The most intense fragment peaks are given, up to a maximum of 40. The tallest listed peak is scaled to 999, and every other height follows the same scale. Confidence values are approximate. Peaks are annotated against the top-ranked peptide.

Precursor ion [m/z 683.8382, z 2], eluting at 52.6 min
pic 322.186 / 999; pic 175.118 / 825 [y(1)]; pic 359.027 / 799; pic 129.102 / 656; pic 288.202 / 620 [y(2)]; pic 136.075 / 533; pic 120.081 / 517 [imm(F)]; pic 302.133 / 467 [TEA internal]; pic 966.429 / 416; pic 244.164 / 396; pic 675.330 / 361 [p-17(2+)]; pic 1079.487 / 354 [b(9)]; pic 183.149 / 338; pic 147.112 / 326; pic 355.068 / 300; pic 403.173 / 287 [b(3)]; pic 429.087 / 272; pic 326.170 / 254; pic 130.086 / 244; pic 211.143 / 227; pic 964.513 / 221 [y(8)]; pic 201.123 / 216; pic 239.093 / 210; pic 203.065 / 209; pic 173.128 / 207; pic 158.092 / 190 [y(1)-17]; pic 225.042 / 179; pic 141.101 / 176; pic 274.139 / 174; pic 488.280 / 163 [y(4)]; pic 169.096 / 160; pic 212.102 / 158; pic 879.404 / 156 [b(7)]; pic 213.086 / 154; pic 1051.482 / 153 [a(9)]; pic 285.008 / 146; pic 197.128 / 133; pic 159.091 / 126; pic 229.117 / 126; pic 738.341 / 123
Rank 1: RMDVFTEAELR (90%)
Modifications: none; Chemical formula: C58H95N17O19S; Explained intensity: 34%; From protein: Conserved oligomeric Golgi complex subunit 8 (Cog8, Q9JJA2); Location: 240-250; Species: Mus musculus; Precursor neutral mass: 1365.662 Da; Order not shown by the fragments: R1-D3, V4-E7, A8-E9

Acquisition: The material is from Mus musculus. Recorded for this sample: material: male germ cells; fraction: fraction 1. Protease: trypsin. The peptide ions were fragmented by HCD; the mass spectrometer was Q Exactive HF.